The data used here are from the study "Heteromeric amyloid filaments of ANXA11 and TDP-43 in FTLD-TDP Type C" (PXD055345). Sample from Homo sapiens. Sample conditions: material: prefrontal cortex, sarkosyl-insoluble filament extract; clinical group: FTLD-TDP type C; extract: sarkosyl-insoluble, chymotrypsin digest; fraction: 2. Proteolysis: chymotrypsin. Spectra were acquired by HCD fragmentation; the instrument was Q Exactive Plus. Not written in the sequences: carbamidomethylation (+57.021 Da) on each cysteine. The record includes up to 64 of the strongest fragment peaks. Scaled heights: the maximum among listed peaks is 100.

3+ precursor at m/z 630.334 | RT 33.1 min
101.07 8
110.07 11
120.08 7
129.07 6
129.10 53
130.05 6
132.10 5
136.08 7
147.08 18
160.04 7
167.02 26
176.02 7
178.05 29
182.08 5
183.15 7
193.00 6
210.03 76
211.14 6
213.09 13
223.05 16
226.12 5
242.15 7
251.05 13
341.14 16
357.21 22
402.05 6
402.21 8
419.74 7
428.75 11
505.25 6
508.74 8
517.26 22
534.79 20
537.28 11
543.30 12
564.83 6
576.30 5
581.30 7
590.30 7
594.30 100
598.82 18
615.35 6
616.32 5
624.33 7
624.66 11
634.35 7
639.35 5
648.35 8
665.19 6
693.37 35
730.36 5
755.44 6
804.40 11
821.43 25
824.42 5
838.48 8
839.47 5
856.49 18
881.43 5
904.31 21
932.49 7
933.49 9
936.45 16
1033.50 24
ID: AGLKKQETPDQVGSQRF
How sure: almost certain, 99%
Mods: none
Elemental formula: C81H133N25O27
Share of listed intensity explained: 51%
Cleavages seen: 9 of 16
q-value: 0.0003
Source protein: Protein kinase C epsilon type (PRKCE, Q02156)
Location: 221-237
Protein's organism: Homo sapiens
Observed mass: 1887.980 Da
Residues the ladder does not order: A1-G2, K4-E7, S14-F17
Peak identities:
* 537.28 = y4
* 594.30 = y5
* 693.37 = y6
* 821.43 = y7
* 936.45 = y8
* 1033.50 = y9
* 517.26 = y9++
* 824.42 = y14++
* 129.07 = b2
* 242.15 = b3
* 755.44 = b7
* 856.49 = b8
* 428.75 = b8++
* 534.79 = b10++
* 598.82 = b11++
* 648.35 = b12++
* 804.40 = y7-NH3
* 402.21 = y7-H2O++
* 508.74 = y9-NH3++
* 838.48 = b8-H2O
* 839.47 = b8-NH3
* 419.74 = b8-H2O++
* 590.30 = b11-NH3++
* 639.35 = b12-H2O++
* 101.07 = a2
* 624.33 = parent-H2O+++
* 624.66 = parent-NH3+++
* 213.09 = int(PD)
* 341.14 = int(PDQ)
* 120.08 = Imm-F